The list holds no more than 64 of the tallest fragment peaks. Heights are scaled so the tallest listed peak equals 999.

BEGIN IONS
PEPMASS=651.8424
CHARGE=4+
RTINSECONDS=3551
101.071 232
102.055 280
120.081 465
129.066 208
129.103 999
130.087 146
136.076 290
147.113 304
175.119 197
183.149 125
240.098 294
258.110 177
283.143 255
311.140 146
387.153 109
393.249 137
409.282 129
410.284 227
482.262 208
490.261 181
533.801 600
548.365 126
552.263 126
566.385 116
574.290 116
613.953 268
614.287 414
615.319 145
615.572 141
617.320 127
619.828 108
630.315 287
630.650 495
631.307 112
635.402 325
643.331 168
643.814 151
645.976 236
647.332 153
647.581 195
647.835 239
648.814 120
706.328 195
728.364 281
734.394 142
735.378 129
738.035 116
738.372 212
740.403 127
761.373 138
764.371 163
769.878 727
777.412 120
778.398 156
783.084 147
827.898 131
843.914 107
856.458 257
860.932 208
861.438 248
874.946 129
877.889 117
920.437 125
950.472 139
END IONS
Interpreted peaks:
101.071 → Q immonium
102.055 → a1
120.081 → F immonium
129.103 → y1-H2O
130.087 → y1-NH3
136.076 → Y immonium
147.113 → y1
240.098 → b2-H2O
258.110 → b2
283.143 → PQG internal
387.153 → b3
393.249 → y3
533.801 → y9++
574.290 → y15+++
647.332 → precursor-H2O++++
647.581 → precursor-NH3++++
647.835 → precursor-NH3++++ isotope
728.364 → y6
738.035 → b19+++
738.372 → b19+++ isotope
769.878 → b13++
783.084 → y20+++
856.458 → y7
860.932 → y15++
861.438 → y15++ isotope
874.946 → b15++
Match: [+42.0106]-SQEQLKKPQGEQDPIKYGDVFK (90%)
Modified residues: acetylation on the N-terminus
Elemental formula: C116H182N30O38
Theoretical neutral mass: 2603.3231 Da
Precursor error: +6.7 ppm
Cleavages seen: 8 of 21
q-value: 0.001

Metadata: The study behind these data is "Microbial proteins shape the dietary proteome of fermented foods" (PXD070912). Bead-beating lysis in 5% SDS, S-Trap digestion with trypsin, 1 µg peptides on 75 cm PepMap C18 nanoLC, 140 min gradient, Orbitrap Exploris 480 DDA top-15. Sample details: material: tempeh; extract: SDS lysate, S-Trap tryptic peptides. Proteins were cut into peptides with trypsin. Setup: Orbitrap Exploris 480, HCD.